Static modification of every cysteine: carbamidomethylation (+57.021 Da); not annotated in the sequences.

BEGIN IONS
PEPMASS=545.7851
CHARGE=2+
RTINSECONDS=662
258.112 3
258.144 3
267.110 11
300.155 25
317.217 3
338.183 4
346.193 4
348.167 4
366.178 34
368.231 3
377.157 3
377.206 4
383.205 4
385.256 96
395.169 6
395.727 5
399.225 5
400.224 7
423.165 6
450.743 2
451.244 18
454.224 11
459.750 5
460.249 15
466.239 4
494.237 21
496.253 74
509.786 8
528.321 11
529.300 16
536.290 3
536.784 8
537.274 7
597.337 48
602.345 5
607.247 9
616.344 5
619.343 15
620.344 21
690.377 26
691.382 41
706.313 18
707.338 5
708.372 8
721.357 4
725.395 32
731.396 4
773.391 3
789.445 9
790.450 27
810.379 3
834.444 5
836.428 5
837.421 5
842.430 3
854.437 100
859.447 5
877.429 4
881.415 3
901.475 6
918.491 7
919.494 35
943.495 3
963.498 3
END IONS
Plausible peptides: {"VHEQPDPLR": 0.99}
Theoretical neutral mass: 1089.5567 Da
Error: -1.0 ppm
Bonds covered: 5 of 8
From protein: exoribonuclease II (MXAN_0024, Q1DGB6)
Position in protein: 402-410
Protein's organism: Myxococcus xanthus
Precursor neutral mass: 1089.556 Da
Peak labels: 267.110 is int(HE); 338.183 is a3; 348.167 is b3-H2O; 366.178 is b3; 368.231 is y3-NH3; 377.157 is int(HEQ-H2O); 385.256 is y3; 395.169 is int(HEQ); 466.239 is a4; 494.237 is b4; 496.253 is y8++; 536.784 is parent-H2O++; 537.274 is parent-NH3++; 597.337 is y5; 706.313 is b6; 708.372 is y6-NH3; 725.395 is y6; 836.428 is y7-H2O; 854.437 is y7

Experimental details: The sample was prepared from Myxococcus xanthus DK 1622. The sample was digested using trypsin. Recorded with HCD fragmentation (instrument: Orbitrap Exploris 480).